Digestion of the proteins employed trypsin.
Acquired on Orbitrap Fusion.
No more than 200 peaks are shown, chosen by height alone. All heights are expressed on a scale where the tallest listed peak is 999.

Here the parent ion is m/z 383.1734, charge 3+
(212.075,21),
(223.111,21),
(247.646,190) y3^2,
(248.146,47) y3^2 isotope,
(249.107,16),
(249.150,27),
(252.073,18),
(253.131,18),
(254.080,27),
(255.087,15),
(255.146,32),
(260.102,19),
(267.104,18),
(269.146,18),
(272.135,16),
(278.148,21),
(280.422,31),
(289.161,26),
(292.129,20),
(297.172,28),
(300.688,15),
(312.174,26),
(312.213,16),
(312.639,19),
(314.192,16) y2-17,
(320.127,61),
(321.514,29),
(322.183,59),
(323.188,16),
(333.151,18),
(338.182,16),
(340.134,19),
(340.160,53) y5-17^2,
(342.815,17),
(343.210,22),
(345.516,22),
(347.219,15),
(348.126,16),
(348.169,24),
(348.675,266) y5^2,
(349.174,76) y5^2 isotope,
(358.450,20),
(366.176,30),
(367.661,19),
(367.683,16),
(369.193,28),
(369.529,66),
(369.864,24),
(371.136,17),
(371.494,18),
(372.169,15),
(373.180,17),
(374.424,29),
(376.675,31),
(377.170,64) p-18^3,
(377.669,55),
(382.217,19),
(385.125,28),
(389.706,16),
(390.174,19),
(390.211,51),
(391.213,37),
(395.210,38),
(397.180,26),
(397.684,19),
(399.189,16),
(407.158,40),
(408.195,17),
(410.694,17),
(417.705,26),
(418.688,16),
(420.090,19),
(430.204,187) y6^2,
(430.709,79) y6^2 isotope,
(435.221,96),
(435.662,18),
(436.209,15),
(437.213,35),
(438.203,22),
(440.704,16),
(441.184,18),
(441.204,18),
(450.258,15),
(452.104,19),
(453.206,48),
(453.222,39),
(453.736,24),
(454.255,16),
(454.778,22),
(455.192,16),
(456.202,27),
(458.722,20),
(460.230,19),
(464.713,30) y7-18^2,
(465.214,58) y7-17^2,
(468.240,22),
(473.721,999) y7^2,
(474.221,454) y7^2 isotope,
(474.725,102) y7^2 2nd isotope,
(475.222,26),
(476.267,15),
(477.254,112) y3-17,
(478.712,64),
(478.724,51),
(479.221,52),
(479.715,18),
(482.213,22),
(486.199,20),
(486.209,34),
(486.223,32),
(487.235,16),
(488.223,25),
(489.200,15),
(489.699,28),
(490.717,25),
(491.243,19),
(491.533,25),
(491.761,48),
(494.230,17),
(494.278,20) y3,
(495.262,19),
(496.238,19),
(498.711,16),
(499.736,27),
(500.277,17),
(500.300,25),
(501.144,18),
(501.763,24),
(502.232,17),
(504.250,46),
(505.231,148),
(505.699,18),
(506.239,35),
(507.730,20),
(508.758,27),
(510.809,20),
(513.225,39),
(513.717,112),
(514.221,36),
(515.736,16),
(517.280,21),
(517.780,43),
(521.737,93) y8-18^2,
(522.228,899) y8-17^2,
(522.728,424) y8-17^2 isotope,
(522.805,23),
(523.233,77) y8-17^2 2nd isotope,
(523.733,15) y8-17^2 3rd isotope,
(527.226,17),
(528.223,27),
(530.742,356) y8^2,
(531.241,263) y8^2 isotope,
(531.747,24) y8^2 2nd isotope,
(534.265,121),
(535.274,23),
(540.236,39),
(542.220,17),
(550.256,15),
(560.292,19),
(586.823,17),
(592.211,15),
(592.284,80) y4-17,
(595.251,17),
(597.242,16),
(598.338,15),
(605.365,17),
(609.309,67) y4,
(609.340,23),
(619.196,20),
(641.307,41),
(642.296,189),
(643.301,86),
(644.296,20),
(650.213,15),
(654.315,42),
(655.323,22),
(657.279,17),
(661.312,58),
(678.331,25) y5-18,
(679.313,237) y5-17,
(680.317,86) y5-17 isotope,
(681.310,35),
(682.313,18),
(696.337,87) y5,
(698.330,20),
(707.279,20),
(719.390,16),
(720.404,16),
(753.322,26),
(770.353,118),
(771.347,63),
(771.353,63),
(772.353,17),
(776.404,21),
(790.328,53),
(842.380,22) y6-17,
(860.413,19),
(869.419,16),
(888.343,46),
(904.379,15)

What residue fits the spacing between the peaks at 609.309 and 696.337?
The peaks are 87.028 apart, matching serine (S) with residue mass 87.032.

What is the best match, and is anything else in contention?
SNSYSDYRR
Conf.: very strong, 99%

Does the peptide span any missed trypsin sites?
1 missed: after R8.